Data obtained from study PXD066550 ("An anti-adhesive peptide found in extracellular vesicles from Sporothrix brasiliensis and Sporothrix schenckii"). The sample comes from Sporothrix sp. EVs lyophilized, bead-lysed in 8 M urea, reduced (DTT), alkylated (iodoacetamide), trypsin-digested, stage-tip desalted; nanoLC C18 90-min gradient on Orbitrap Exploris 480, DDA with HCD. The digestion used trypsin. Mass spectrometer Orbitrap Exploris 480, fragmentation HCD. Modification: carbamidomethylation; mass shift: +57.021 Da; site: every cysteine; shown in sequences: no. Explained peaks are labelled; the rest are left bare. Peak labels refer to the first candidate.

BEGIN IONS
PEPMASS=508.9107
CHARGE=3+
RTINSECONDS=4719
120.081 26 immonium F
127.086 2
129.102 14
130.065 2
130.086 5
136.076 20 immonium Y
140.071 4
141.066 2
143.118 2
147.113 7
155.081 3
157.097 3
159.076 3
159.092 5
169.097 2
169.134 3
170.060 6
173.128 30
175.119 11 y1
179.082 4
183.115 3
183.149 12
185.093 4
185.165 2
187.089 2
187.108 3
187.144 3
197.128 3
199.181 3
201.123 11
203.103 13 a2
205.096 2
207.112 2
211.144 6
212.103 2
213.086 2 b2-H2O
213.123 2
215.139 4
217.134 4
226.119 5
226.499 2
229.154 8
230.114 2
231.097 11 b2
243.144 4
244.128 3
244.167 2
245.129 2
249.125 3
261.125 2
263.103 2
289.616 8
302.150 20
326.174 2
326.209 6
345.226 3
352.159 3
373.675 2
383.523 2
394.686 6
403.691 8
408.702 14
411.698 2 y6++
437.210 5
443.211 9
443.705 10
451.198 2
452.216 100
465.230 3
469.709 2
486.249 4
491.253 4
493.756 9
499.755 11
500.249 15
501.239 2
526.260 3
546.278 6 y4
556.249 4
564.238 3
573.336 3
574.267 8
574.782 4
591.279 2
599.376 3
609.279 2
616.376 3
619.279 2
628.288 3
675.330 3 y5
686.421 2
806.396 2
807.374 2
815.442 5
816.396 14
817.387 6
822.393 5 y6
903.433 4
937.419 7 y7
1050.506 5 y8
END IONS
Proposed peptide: TEFPLDFEHYAR
Chance of being right: 99%
PTMs: none
Elemental formula: C71H97N17O21
Monoisotopic mass: 1523.7045 Da
Error: +3.8 ppm
Bond coverage: 7 of 11